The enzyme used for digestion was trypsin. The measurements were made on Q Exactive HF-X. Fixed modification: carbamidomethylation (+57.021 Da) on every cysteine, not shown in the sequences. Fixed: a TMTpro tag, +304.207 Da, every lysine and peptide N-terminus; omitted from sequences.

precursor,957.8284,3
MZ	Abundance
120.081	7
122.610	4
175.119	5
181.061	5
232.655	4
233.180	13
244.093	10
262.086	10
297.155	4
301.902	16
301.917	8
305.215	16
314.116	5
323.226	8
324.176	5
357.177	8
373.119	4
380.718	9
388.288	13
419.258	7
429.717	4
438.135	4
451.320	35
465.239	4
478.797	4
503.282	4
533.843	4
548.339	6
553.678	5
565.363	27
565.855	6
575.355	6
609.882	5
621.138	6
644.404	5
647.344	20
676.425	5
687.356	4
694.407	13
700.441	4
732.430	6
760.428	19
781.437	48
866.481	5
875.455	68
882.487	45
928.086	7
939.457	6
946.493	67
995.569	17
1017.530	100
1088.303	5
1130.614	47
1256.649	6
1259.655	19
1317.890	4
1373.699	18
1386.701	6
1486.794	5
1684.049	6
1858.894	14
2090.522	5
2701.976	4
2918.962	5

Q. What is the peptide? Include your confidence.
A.
1. NNNIDAAIENIENM[+15.9949]LTSENK (confident)

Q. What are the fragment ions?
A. {"b7": 1017.53, "b5": 875.46, "b6": 946.49, "y4": 781.44, "b8": 1130.61, "y5": 882.49, "y1": 451.32, "y2": 565.36, "b3": 647.34, "b4": 760.43, "b9": 1259.66, "b10": 1373.70, "y6": 995.57, "cleaved tag": 305.22, "b14-H2O": 1858.89, "y3": 694.41, "NM[+15.9949] internal": 262.09, "EN internal": 244.09, "IEN internal": 357.18, "b1": 419.26, "a4": 732.43, "y2-NH3": 548.34, "y8": 1256.65, "b11": 1486.79}

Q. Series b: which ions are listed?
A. b1, b3, b4, b5, b6, b7, b8, b9, b10 and b11.

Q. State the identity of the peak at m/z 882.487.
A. The ion at m/z 882.487 is y5, corresponding to the last 5 residues (TSENK), charge 1+.

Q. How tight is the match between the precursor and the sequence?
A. With a calculated m/z of 957.8265, the error comes to +2.0 ppm.

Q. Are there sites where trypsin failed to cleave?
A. Missed cleavages: none.